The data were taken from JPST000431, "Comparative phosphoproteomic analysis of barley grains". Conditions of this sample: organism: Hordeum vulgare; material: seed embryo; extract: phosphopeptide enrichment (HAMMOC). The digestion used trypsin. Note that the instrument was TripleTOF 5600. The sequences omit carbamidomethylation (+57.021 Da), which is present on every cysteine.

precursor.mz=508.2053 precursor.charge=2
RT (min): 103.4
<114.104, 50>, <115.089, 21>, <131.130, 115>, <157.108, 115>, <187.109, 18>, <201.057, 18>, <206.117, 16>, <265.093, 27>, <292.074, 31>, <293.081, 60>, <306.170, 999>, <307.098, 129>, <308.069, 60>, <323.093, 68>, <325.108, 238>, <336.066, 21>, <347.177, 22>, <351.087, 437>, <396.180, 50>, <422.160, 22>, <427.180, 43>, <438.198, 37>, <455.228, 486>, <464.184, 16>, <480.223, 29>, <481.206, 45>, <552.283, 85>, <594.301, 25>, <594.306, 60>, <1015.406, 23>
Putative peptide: RDS[+79.9663]PSM[+15.9949]AR (35%)
Fragment assignments:
mz,ion
480.223,y4
157.108,y1-H2O
1015.406,parent